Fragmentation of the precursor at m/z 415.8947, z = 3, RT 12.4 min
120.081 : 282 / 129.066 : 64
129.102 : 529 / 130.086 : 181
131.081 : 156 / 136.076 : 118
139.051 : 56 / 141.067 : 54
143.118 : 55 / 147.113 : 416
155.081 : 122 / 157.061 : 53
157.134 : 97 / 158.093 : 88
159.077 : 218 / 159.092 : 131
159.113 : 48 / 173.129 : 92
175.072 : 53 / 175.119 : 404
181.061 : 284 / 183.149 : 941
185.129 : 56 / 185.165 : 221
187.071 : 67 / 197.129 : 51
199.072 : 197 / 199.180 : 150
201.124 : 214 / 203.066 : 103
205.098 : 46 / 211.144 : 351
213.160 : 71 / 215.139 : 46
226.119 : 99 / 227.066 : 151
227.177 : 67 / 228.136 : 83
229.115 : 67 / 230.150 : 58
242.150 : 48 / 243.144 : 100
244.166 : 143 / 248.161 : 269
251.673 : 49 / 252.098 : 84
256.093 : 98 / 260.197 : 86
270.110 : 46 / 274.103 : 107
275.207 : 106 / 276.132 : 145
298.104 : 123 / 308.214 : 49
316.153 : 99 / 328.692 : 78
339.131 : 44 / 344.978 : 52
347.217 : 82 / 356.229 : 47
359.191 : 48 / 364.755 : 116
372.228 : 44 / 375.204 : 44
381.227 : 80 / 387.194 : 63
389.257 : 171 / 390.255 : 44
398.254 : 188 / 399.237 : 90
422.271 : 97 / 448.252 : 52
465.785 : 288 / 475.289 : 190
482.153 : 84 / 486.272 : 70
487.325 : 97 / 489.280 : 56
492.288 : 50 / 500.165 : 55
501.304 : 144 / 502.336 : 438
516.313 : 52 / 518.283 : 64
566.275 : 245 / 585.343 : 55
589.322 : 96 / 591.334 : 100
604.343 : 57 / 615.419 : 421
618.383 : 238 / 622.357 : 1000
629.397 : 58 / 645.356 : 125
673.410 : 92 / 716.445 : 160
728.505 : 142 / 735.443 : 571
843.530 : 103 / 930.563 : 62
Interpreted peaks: 129.10 [y1-H2O], 130.09 [y1-NH3], 147.11 [y1], 227.07 [b2-H2O], 251.67 [y4²⁺], 256.09 [internal DAS-H2O], 274.10 [internal DAS], 275.21 [y2], 298.10 [b3-H2O], 308.21 [y5²⁺], 316.15 [internal SDL], 356.23 [internal LNK], 364.76 [y6²⁺], 372.23 [y3-NH3], 422.27 [y7²⁺], 465.79 [y8²⁺], 500.17 [b5-H2O], 501.30 [y9²⁺], 502.34 [y4], 615.42 [y5], 728.51 [y6], 843.53 [y7], 930.56 [y8]
Sequence: EDASDLLLNKK, 0.99
Modifications: none | Chemical formula: C53H92N14O20 | Error: +0.8 ppm | Explained intensity: 27% | Bonds covered: 8 of 10 | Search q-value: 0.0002 | Neutral mass: 1244.662 Da

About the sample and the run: Single run from the rat cardiomyoblast cell line H9c2, labelled GA. Recorded for this sample: strain: H9c2. Cleavage enzyme: trypsin. Fragmentation | HCD.